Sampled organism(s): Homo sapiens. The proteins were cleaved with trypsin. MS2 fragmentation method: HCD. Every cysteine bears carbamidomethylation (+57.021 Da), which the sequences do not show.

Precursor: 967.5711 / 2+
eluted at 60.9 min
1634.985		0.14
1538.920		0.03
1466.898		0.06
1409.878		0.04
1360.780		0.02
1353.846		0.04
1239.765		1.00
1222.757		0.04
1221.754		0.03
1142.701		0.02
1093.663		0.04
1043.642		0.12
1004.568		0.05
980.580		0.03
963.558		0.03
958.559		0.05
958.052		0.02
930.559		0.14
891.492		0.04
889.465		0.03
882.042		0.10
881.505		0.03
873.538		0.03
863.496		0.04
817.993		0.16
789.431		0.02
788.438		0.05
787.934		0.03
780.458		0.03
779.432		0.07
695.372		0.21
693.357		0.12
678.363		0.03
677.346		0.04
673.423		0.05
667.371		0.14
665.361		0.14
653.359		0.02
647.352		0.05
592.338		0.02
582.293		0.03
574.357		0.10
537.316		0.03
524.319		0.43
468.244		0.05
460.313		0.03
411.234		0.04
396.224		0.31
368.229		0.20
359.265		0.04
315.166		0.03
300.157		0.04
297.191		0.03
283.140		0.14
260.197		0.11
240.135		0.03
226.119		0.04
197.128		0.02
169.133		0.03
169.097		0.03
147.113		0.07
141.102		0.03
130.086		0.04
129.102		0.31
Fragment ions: 147.113 -> y1 +K, 260.197 -> y2 +L, 359.265 -> y3 +V, 460.313 -> y4 +T, 574.357 -> y5 +N, 673.423 -> y6 +V, 873.538 -> y8 +SL, 930.559 -> y9 +G, 1043.642 -> y10 +L, 1239.765 -> y12 +PV, 1409.878 -> y14 +GI, 1466.898 -> y15 +G, 1634.985 -> y17 +PA, 817.993 -> y17^2, 882.042 -> y18^2 +K, 300.157 -> b2 +(ac)-EK, 468.244 -> b4 +PA, 582.293 -> b6 +GG, 695.372 -> b7 +I, 891.492 -> b9 +PV, 1004.568 -> b10 +L, 1360.780 -> b14, 788.438 -> b16^2 +NT, 129.102 -> y1-H2O, 130.086 -> y1-NH3, 1221.754 -> y12-H2O, 779.432 -> b16-H2O^2, 667.371 -> a7, 863.496 -> a9, 958.559 -> prec-H2O^2, 141.102 -> internal-PA-CO, 169.097 -> internal-PA, 169.133 -> internal-PV-CO, 197.128 -> internal-PV, 226.119 -> internal-PAG, 283.140 -> internal-PAGG, 297.191 -> internal-KPA, 315.166 -> internal-VNT, 396.224 -> internal-PAGGI, 1222.757 -> y12-H2O 13C
Putative peptide: (ac)-EKPAGGIPVLGSLVNTVLK
Certainty: 99%
Chemical formula: C88H152N22O26; Monoisotopic mass: 1933.1248 Da; Observed mass: 1933.128 Da; Order taken from the database: P3-A4, P8-V9, S12-L13